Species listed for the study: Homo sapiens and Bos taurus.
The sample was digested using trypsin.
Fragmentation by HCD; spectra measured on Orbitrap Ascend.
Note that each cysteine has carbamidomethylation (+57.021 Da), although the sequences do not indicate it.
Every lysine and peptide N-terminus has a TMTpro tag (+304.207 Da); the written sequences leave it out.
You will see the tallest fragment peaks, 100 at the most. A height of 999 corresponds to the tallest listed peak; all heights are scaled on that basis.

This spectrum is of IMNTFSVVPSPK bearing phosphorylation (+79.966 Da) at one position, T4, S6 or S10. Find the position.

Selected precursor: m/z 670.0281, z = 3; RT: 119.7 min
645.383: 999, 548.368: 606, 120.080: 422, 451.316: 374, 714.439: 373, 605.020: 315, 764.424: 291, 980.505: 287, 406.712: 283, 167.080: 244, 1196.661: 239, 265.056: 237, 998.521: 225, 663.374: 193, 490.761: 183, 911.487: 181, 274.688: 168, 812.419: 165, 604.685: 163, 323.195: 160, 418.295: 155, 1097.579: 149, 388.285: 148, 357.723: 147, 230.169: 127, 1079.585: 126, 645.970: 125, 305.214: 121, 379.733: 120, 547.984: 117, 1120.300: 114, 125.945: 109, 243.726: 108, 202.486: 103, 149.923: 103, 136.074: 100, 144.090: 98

The site is S10, and the peptide is written IMNTFSVVPS[Phospho]PK. A fit to y4^2 at 406.712, b6 at 998.521 and b8 at 1196.661 is obtained with S10 and not with S6. The ions y4^2 at 406.712, b4 at 764.424 and b8 at 1196.661 fit S10 and not T4.

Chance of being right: 99%
Fragment matches: 120.080 [imm F] | 265.056 [PS[Phospho] internal] | 274.688 [y2^2] | 305.214 [whole tag] | 357.723 [y4-H3PO4^2] | 406.712 [y4^2] | 418.295 [b1] | 451.316 [y1] | 548.368 [y2] | 663.374 [b3] | 714.439 [y4-H3PO4] | 764.424 [b4] | 812.419 [y4] | 911.487 [b5] | 980.505 [b6-H2O] | 998.521 [b6] | 1079.585 [b7-H2O] | 1097.579 [b7] | 1196.661 [b8]